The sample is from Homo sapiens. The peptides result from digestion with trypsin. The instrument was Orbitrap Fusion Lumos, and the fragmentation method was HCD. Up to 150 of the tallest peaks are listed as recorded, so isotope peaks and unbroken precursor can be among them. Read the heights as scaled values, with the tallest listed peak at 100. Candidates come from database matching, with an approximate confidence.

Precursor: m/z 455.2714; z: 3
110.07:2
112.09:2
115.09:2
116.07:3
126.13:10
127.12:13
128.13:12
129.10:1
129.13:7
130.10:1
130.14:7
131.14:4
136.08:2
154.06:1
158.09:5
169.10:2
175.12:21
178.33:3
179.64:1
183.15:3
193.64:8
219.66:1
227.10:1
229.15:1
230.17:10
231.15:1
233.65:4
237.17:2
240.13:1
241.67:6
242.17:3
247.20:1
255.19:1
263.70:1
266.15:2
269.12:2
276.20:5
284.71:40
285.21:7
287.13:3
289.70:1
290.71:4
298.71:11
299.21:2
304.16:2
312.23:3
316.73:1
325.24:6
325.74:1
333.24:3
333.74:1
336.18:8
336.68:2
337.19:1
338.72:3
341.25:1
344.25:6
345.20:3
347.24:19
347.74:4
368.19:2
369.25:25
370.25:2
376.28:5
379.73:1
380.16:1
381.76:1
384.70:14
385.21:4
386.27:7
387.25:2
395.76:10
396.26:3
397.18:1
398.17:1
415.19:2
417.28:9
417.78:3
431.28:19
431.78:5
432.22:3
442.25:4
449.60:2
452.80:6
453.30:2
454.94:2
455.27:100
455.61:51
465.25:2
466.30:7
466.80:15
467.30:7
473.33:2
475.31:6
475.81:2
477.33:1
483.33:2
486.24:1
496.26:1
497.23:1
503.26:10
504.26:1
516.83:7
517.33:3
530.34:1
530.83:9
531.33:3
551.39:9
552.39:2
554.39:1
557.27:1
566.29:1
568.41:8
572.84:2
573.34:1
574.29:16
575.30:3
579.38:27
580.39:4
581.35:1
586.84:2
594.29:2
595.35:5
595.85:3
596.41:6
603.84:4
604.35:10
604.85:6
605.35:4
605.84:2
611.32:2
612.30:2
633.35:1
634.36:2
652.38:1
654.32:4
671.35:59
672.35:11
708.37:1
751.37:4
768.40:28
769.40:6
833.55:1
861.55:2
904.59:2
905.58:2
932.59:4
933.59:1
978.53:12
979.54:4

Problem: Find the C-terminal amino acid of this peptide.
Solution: The residue is arginine (R).

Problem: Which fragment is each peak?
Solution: 175.12 y1 +R, 304.16 y2 +E, 432.22 y3 +Q, 503.26 y4 +A, 574.29 y5 +A, 671.35 y6 +P, 336.18 y6++, 768.40 y7 +P, 384.70 y7++, 978.53 y9 +PL, 386.27 b1 +(tmt)-R, 193.64 b1++, 483.33 b2 +P, 242.17 b2++, 596.41 b3 +L, 298.71 b3++, 347.24 b4++ +P, 395.76 b5++ +P, 861.55 b6 +A, 431.28 b6++, 932.59 b7 +A, 466.80 b7++, 530.83 b8++ +Q, 595.35 b9++ +E, 158.09 y1-NH3, 287.13 y2-NH3, 415.19 y3-NH3, 486.24 y4-NH3, 557.27 y5-NH3, 654.32 y6-NH3, 751.37 y7-NH3, 466.30 b2-NH3, 233.65 b2-NH3++, 579.38 b3-NH3, 289.70 b3-H2O++, 338.72 b4-NH3++, 586.84 b9-NH3++, 568.41 a3, 455.27 precursor+++, 169.10 int(PA), 240.13 int(PAA), 266.15 int(PPA), 337.19 int(PPAA), 368.19 int(PAAQ), 465.25 int(PPAAQ), 594.29 int(PPAAQE), 112.09 imm(R-NH3), 230.17 whole tag, 126.13 tag reporter, 127.12 tag reporter, 128.13 tag reporter, 129.13 tag reporter, 130.14 tag reporter, 131.14 tag reporter, 299.21 b3++ isotope, 336.68 y6++ isotope, 347.74 b4++ isotope, 385.21 y7++ isotope, 396.26 b5++ isotope, 431.78 b6++ isotope, 455.61 precursor+++ isotope, 467.30 b7++ isotope, 504.26 y4 isotope, 531.33 b8++ isotope, 575.30 y5 isotope, 580.39 b3-NH3 isotope, 595.85 b9++ isotope, 672.35 y6 isotope, 769.40 y7 isotope, 933.59 b7 isotope, 979.54 y9 isotope

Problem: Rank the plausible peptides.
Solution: (tmt)-RPLPPAAQER (confidence 99%)

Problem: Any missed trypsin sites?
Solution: No.

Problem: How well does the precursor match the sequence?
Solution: By calculation the m/z is 455.2718, which means an error of -0.8 ppm.

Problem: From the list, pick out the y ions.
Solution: y1, y2, y3, y4, y5, y6, y7 and y9.

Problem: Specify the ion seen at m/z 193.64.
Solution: The peak at m/z 193.64 is b1++: the first residue (R), charge 2+.